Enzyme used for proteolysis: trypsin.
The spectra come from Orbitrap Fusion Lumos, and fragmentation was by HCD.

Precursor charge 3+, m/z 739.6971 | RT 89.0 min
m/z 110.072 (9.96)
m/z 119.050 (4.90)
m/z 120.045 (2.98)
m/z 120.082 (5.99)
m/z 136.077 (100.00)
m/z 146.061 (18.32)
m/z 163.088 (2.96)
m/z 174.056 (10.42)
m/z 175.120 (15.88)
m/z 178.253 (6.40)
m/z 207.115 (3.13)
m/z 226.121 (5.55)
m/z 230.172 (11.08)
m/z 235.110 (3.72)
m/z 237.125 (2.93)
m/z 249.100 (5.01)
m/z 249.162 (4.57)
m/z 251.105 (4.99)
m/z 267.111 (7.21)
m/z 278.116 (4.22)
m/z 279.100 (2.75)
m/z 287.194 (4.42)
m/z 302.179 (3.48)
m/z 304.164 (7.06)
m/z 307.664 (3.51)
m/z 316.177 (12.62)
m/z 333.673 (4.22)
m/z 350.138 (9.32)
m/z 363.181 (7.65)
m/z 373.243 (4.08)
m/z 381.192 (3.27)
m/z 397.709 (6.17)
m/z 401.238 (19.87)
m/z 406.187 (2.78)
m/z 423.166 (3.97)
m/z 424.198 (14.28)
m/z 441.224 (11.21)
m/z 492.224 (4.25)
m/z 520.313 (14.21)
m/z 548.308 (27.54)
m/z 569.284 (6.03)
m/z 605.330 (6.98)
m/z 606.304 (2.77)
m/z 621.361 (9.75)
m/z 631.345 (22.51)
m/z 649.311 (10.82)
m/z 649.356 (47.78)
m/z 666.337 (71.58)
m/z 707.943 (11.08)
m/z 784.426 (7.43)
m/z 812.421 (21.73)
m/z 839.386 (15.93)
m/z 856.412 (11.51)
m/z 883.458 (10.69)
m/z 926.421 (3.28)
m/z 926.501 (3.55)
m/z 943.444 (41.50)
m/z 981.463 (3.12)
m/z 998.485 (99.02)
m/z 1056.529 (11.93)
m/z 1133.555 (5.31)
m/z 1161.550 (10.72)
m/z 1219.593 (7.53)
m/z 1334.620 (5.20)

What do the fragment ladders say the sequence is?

The precursor ion at m/z 739.6971 carries charge 3+, so its neutral mass is 2216.069 Da.

The y ions, taken from the C-terminus, build up from water plus a proton (19.018):
y1 175.120: +156.102 = R
y2 304.164: +129.044 = E
y3 441.224: +137.060 = H
y4 569.284: +128.060 = Q
y5 666.337: +97.053 = P
y6 856.412: +190.075 = W(+3.99)
y7 943.444: +87.032 = S
y8 1056.529: +113.085 = L/I
y9 1219.593: +163.064 = Y
y10 1334.620: +115.027 = D
Beyond the last y ion, up to the whole peptide (MH+): 882.46 = a gap, left open

b series, read from the N-terminus, starting from a proton (1.007):
b1 287.194: +286.187 = G with the terminal +229.16
b2 401.238: +114.044 = N
b3 548.308: +147.070 = F
b4 649.356: +101.048 = T
b5 812.421: +163.065 = Y
b6 883.458: +71.037 = A
b7 998.485: +115.027 = D
b8 1161.550: +163.065 = Y

[+229.1629]-GNFTYADYLSW[+3.9949]PQHER, calculated mass 2216.049 Da, is the peptide that was matched. The steps do not tell L from I, so the letters chosen there are not shown by the ladders.

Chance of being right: 0.90
Labelled peaks:
Imm-H: 110.072
Imm-F: 120.082
Imm-Y: 136.077
y1: 175.120
int YA-CO: 207.115
int PQ: 226.121
intact tag: 230.172
int YA: 235.110
int HE-H2O: 249.100
int DY-CO: 251.105
int HE: 267.111
int SW[+3.9949]: 278.116
int DY: 279.100
b1: 287.194
y2: 304.164
y5++: 333.673
int YAD: 350.138
int PQH: 363.181
a2: 373.243
b2: 401.238
y3-NH3: 424.198
y3: 441.224
int PQHE: 492.224
a3: 520.313
b3: 548.308
y4: 569.284
a4: 621.361
b4-H2O: 631.345
y5-NH3: 649.311
b4: 649.356
y5: 666.337
a5: 784.426
b5: 812.421
y6-NH3: 839.386
y6: 856.412
b6: 883.458
y7-NH3: 926.421
y7: 943.444
b7-NH3: 981.463
b7: 998.485
y8: 1056.529
a8: 1133.555
b8: 1161.550
y9: 1219.593
y10: 1334.620